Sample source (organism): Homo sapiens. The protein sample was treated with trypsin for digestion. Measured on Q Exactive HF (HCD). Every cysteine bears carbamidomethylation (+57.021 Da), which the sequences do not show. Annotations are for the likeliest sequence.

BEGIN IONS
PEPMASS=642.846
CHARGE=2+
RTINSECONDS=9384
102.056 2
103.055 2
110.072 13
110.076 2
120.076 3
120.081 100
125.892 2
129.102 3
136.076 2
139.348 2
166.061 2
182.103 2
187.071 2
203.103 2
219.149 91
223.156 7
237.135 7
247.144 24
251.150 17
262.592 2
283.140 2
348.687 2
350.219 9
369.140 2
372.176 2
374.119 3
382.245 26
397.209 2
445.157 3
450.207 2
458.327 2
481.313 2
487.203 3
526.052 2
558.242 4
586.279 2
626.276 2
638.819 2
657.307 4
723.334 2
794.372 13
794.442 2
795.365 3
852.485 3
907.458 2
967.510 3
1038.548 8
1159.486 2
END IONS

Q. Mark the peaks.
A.
382.245,y3+
481.313,y4+
852.485,y7+
967.510,y8+
1038.548,y9+
247.144,b2+
219.149,a2+
187.071,int(AD)
223.156,int(HL-CO)
237.135,int(VH)
251.150,int(HL)
350.219,int(LVH)
372.176,int(EEL)
374.119,int(DEE)
445.157,int(ADEE)
487.203,int(DEEL)
102.056,E immonium
110.072,H immonium
120.081,F immonium

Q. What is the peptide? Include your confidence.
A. FVADEELVHLL
Posterior probability: 0.99

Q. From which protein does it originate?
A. Vacuolar protein sorting-associated protein 51 homolog (VPS51, Q9UID3), residues 742 to 752.

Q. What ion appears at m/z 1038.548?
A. The ion observed at m/z 1038.548 is y9+. It represents the last 9 residues (ADEELVHLL), charge 1+.

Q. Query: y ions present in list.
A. y3, y4, y7, y8 and y9.

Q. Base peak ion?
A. The peak at m/z 120.081 comes from F immonium, that is, the immonium ion of phenylalanine.